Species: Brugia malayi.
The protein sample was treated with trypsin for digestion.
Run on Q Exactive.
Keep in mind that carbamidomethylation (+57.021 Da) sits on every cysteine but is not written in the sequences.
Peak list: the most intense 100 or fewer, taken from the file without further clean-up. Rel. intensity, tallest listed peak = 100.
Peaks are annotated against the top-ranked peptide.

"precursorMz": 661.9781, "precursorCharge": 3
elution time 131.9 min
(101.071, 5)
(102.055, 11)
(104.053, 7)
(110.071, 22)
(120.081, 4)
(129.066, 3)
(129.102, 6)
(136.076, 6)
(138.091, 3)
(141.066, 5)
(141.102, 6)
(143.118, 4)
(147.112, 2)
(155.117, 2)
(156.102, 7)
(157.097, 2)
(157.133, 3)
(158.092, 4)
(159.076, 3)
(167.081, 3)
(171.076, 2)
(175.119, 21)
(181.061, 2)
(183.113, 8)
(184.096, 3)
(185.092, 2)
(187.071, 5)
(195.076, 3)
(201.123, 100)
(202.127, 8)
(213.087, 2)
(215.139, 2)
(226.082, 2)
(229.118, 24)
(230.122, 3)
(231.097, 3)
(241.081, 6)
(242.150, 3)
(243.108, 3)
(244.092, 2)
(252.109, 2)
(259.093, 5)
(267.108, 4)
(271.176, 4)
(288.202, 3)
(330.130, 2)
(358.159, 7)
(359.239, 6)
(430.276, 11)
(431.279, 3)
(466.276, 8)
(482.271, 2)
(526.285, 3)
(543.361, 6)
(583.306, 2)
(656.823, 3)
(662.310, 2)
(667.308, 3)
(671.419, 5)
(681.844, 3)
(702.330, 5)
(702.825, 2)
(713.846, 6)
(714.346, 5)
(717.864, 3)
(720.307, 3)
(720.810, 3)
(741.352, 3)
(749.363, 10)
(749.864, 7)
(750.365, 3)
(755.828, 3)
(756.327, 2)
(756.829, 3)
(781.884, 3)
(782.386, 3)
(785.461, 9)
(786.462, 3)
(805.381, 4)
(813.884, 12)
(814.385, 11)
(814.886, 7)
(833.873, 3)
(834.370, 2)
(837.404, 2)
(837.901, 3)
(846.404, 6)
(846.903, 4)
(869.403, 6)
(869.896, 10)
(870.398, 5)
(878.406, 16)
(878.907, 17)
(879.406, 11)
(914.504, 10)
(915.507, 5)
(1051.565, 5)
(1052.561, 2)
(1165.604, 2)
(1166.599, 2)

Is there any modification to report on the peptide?
Yes, specifically oxidation on M7.

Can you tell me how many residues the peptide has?
Residues: 17.

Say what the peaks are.
175.119 [y1], 288.202 [y2], 359.239 [y3], 430.276 [y4], 543.361 [y5], 671.419 [y6], 785.461 [y7], 914.504 [y8], 1051.565 [y9], 526.285 [y9++], 1165.604 [y10], 583.306 [y10++], 656.823 [y11++], 713.846 [y12++], 749.363 [y13++], 813.884 [y14++], 878.406 [y15++], 229.118 [b2], 358.159 [b3], 158.092 [y1-NH3], 271.176 [y2-NH3], 681.844 [y12-CH4SO++], 781.884 [y14-CH4SO++], 846.404 [y15-CH4SO++], 869.403 [y15-H2O++], 869.896 [y15-NH3++], 201.123 [a2], 226.082 [internal EN-H2O], 231.097 [internal EE-CO], 241.081 [internal EE-H2O], 242.150 [internal QL], 243.108 [internal NQ], 244.092 [internal EN], 252.109 [internal NH], 259.093 [internal EE], 267.108 [internal HE], 330.130 [internal EEA], 101.071 [Imm-Q], 102.055 [Imm-E], 104.053 [Imm-M], 110.071 [Imm-H], 202.127 [a2 iso1], 230.122 [b2 iso1], 431.279 [y4 iso1], 714.346 [y12++ iso1], 749.864 [y13++ iso1], 750.365 [y13++ iso2], 782.386 [y14-CH4SO++ iso1], 786.462 [y7 iso1], 814.385 [y14++ iso1], 814.886 [y14++ iso2], 846.903 [y15-CH4SO++ iso1], 870.398 [y15-NH3++ iso1], 878.907 [y15++ iso1], 879.406 [y15++ iso2], 915.507 [y8 iso1], 1052.561 [y9 iso1], 1166.599 [y10 iso1]

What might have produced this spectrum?
1. DLEEANM[Oxidation]NHENQLAAIR [99%]